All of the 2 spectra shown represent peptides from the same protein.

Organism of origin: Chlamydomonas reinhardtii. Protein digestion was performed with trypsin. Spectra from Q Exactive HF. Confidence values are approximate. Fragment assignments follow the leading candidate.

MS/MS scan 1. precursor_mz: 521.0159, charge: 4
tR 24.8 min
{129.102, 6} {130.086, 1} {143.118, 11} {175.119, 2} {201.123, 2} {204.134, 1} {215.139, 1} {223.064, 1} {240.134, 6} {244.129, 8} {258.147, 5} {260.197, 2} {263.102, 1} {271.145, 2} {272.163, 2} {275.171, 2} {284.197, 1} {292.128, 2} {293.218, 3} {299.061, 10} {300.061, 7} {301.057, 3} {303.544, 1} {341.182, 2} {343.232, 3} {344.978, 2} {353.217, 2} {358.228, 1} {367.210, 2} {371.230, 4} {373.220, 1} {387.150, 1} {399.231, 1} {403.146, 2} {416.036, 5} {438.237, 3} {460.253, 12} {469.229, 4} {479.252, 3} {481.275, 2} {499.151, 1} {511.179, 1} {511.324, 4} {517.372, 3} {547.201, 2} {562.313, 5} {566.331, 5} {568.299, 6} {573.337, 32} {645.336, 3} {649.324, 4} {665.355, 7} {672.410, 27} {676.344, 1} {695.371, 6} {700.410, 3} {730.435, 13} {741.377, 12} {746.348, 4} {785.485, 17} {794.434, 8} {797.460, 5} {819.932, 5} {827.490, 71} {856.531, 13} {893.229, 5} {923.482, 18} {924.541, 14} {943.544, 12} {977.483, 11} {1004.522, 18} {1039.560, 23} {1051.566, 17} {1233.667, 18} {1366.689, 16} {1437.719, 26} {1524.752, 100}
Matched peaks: 129.102 -> y1-18; 130.086 -> y1-17; 143.118 -> a2; 258.147 -> y2-17; 272.163 -> a3; 275.171 -> y2; 387.150 -> internal ADEA; 403.146 -> internal SADE; 438.237 -> y3; 566.331 -> y4; 695.371 -> y5; 794.434 -> y6; 923.482 -> y7; 1051.566 -> y8; 1233.667 -> y10-18; 1366.689 -> y11; 1437.719 -> y12; 1524.752 -> y13
Assignment: GLEGSLSADEAKEVEKYQK
Confidence: 99%

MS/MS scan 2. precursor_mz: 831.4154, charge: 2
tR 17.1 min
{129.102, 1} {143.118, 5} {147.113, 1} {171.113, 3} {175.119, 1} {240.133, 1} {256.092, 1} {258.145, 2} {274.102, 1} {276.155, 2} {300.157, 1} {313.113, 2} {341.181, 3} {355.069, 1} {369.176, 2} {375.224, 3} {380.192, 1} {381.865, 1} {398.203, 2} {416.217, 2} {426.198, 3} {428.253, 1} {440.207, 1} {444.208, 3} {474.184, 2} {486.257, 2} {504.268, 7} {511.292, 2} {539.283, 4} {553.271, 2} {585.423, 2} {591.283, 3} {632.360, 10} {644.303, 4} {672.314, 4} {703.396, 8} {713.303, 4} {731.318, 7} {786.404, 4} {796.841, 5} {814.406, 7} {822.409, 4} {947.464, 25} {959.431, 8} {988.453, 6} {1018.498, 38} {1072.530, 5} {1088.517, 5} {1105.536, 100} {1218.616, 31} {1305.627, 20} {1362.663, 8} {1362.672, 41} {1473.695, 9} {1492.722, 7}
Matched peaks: 129.102 -> y1-18; 143.118 -> a2; 147.113 -> y1; 171.113 -> b2; 256.092 -> internal EGS-18; 258.145 -> y2-18; 274.102 -> internal EGS; 276.155 -> y2; 300.157 -> b3; 375.224 -> y3; 416.217 -> a5; 426.198 -> b5-18; 428.253 -> internal AKEV; 444.208 -> b5; 486.257 -> y4-18; 504.268 -> y4; 539.283 -> b6-18; 553.271 -> y10(2+); 632.360 -> y5; 644.303 -> b13(2+); 703.396 -> y6; 822.409 -> parent-18(2+); 947.464 -> y8; 959.431 -> b10; 1018.498 -> y9; 1088.517 -> y10-17; 1105.536 -> y10; 1218.616 -> y11; 1362.672 -> y13; 1473.695 -> y14-18
Assignment: GLEGSLSADEAKEVEK
Confidence: 99%

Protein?
Uncharacterized protein (CHLRE_07g338050v5, A8JCE9).

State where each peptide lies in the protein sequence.
GLEGSLSADEAKEVEK (290-305), GLEGSLSADEAKEVEKYQK (290-308).

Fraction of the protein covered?
5% of the sequence (19 out of 366 residues).